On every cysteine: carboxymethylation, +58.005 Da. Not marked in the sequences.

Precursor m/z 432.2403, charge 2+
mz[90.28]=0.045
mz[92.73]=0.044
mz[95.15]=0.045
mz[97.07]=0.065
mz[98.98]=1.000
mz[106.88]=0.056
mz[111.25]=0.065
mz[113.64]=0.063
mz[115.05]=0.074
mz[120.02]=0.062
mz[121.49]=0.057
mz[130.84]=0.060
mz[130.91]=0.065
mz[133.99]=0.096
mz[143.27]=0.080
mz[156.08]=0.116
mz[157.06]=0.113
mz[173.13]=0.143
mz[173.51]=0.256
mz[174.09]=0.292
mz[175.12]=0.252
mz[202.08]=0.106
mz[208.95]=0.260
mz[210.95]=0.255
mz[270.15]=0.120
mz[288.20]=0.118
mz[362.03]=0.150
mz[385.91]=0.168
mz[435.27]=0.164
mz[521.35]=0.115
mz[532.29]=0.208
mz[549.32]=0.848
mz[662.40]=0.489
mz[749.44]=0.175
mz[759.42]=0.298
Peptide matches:
1. NSINFLR (prob. 0.99)
PTMs: none | Molecular formula: C38H62N12O11 | Theoretical neutral mass: 862.4661 Da | Explained intensity: 41% | Cleavages seen: 6 of 6 | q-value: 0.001 | Measured neutral mass: 862.466 Da
Annotation:
175.12,y1
288.20,y2
435.27,y3
549.32,y4
662.40,y5
749.44,y6
202.08,b2
532.29,y4-NH3
174.09,a2

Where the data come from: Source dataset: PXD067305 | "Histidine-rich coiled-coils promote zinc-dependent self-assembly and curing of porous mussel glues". The specimen is from Mytilus edulis. Peptides were generated by digestion with trypsin. Instrument | Orbitrap Fusion.